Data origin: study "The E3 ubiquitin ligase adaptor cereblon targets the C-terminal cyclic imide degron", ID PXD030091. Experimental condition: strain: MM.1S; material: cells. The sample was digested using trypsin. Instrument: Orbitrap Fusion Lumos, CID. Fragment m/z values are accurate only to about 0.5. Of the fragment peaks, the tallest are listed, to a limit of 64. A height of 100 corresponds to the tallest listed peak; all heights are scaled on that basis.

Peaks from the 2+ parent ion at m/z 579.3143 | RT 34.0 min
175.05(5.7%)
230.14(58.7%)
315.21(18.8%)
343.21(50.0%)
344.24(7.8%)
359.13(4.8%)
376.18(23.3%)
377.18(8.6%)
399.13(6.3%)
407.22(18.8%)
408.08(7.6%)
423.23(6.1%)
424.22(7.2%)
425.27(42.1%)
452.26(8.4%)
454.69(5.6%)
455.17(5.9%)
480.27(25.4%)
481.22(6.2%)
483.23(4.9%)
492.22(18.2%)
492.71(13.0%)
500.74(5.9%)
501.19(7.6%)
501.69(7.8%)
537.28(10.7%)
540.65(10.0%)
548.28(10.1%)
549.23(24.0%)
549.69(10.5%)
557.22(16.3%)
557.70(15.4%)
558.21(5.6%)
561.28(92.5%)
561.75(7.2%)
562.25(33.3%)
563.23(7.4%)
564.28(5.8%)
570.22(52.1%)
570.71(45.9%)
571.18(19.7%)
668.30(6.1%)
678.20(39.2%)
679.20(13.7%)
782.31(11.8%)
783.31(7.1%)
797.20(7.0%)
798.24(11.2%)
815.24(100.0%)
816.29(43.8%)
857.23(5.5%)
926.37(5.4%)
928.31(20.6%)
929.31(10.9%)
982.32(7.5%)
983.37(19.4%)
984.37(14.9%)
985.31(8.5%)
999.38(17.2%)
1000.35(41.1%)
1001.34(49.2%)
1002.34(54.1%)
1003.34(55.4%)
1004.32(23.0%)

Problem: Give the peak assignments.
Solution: 175.05 y1; 376.18 y4; 678.20 y7; 815.24 y8; 343.21 b1; 480.27 b2; 668.30 b4; 782.31 b5; 926.37 b7; 983.37 b8; 492.22 b8++; 359.13 y4-NH3; 797.20 y8-H2O; 798.24 y8-NH3; 315.21 a1; 452.26 a2; 570.22 prec-H2O++; 377.18 y4 isotope; 481.22 b2 isotope; 679.20 y7 isotope; 783.31 b5 isotope; 816.29 y8 isotope; 984.37 b8 isotope

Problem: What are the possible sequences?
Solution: [TMT6plex]-LHTSNSGGR [99%]